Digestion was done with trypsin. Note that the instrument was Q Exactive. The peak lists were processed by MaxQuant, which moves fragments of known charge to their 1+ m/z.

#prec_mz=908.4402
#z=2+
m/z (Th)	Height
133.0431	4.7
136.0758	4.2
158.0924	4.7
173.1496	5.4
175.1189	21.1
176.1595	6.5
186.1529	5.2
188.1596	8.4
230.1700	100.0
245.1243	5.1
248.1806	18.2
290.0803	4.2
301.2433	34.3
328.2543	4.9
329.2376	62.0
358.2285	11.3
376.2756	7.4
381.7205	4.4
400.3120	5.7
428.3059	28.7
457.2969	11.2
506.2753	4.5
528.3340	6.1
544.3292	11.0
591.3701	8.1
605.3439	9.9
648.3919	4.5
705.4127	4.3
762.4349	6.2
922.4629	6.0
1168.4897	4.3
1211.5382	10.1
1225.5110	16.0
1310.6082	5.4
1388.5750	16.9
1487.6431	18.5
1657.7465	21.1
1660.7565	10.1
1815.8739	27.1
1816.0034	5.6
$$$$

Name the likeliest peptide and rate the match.
- [TMT6plex]-VVYGGGC[Carbamidomethyl]C[Carbamidomethyl]EVIMSR, 0.99

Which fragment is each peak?
| m/z | ion |
|---|---|
| 175.1189 | y1 |
| 506.2753 | y4 |
| 605.3439 | y5 |
| 1168.4897 | y10 |
| 1225.5110 | y11 |
| 1388.5750 | y12 |
| 1487.6431 | y13 |
| 329.2376 | b1 |
| 428.3059 | b2 |
| 591.3701 | b3 |
| 648.3919 | b4 |
| 705.4127 | b5 |
| 762.4349 | b6 |
| 922.4629 | b7 |
| 1211.5382 | b9 |
| 1310.6082 | b10 |
| 158.0924 | y1-NH3 |
| 245.1243 | y2-NH3 |
| 301.2433 | a1 |
| 400.3120 | a2 |
| 1815.8739 | parent |
| 290.0803 | internal C[Carbamidomethyl]E |
| 133.0431 | C(cam) immonium |
| 136.0758 | Y immonium |
| 230.1700 | tag ion |

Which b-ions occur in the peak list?
b1, b2, b3, b4, b5, b6, b7, b9 and b10.

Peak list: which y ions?
y1, y4, y5, y10, y11, y12 and y13.

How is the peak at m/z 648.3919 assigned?
Identity of m/z 648.3919: b4 - the first 4 residues (VVYG), charge 1+.